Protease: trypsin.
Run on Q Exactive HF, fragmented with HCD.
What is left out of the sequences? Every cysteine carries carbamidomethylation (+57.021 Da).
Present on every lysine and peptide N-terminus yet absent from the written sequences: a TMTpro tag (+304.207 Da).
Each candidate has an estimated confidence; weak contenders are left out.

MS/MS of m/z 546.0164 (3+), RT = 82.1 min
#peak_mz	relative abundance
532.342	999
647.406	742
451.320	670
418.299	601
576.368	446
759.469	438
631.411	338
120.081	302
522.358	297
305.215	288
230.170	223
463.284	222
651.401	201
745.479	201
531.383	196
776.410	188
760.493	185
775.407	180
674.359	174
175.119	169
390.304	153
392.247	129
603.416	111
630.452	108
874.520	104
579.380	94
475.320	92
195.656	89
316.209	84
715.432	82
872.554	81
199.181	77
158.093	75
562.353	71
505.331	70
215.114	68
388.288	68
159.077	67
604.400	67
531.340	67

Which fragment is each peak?
y1 at 451.320, y2 at 522.358, y3 at 651.401, b1 at 418.299, b2 at 532.342, b3 at 631.411, b4 at 759.469, b5 at 872.554, y2-NH3 at 505.331, a1 at 390.304, a3 at 603.416, intact tag at 305.215

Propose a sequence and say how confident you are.
INVQLIEAK
P(correct): 0.99
Likely interfering peptide: SALALVTGAGSGIGR/3 at m/z 545.32, with y1 at 175.119, b2 at 463.284, b3 at 576.368, b4 at 647.406, y8 at 674.359, b5 at 760.493, y9 at 775.407